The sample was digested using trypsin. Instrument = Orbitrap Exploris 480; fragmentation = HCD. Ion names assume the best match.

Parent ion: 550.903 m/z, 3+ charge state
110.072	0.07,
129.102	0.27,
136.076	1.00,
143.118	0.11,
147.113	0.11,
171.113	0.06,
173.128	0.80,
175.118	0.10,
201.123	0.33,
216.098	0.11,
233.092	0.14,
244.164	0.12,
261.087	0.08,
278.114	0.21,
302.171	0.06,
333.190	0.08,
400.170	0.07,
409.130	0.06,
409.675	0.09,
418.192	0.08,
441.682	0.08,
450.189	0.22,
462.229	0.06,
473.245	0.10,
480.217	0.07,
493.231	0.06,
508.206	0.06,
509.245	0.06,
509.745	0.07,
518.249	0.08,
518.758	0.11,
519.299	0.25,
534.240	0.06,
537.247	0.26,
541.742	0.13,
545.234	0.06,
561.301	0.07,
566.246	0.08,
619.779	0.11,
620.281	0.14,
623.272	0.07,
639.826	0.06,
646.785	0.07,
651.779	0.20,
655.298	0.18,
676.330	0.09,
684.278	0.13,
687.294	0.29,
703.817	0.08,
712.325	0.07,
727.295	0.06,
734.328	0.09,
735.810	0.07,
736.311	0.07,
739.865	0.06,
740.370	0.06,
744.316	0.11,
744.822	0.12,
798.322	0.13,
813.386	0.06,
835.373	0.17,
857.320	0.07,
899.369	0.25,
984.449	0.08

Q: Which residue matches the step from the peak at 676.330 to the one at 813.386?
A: The two peaks differ by 137.056; this matches histidine (H), residue mass 137.059.

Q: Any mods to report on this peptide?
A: Yes, it is modified: oxidation on M6.

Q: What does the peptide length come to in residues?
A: Peptide length = 15 residues.

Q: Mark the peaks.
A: y1 (175.118); y3 (333.190); y4 (462.229); y5 (561.301); y6 (676.330); y7 (813.386); y9 (984.449); y10 2+ (566.246); y11 2+ (623.272); y12 2+ (651.779); y13 2+ (687.294); y14 2+ (744.316); b2 (278.114); y12-CH4SO 2+ (619.779); y13-CH4SO 2+ (655.298); y14-CH4SO 2+ (712.325); y14-NH3 2+ (735.810); b2-NH3 (261.087); precursor-NH3 3+ (545.234); imm(H) (110.072); imm(Y) (136.076); y12-CH4SO 2+ isotope (620.281); y14-NH3 2+ isotope (736.311); y14 2+ isotope (744.822)

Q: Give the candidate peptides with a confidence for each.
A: YNAGNM[Oxidation]GNHDVETGR [0.99]
Probable co-eluting peptide: SITNM[Oxidation]GGTM[Oxidation]R [z=2] - b2 (201.123); b3 (302.171); y5 (537.247); y6 (684.278); y7 (798.322); y8 (899.369)